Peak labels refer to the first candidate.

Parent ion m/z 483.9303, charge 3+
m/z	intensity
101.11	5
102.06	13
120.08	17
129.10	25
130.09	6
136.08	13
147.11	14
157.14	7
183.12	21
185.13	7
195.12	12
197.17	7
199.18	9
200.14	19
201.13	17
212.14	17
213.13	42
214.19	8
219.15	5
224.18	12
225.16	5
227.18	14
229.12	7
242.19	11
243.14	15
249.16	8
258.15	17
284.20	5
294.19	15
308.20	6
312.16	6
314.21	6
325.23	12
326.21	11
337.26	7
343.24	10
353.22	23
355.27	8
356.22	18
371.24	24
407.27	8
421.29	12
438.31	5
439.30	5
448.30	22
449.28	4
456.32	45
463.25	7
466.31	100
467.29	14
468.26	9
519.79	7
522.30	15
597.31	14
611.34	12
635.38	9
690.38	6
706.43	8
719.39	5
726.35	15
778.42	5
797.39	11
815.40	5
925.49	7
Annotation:
129.10 y1-H2O
201.13 a2
120.08 immonium F
522.30 y4
726.35 b6-H2O
294.19 y2
147.11 y1
597.31 b5-H2O
102.06 a1
611.34 y10++
797.39 b7-H2O
468.26 b4-H2O
635.38 y5
407.27 y3
706.43 y6
229.12 b2
130.09 y1-NH3
312.16 b3-H2O
101.11 immonium K
815.40 b7
Proposed sequence: EVTREEALDLFK (0.99)
Share of listed intensity explained: 27% | Bonds covered: 7 of 11 | Protein: Threonine--tRNA ligase (thrS, A0A2R7ZZW9) | Residues: 140-151 | Order taken from the database: E1-V2, T3-E6

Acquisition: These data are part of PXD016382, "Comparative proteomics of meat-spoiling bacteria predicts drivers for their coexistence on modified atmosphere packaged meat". Recorded for this sample: material: bacterial cells; medium: meat simulation medium; time: exponential growth phase. The protein sample was treated with trypsin for digestion. Fragmentation: HCD; instrument: Q Exactive HF-X.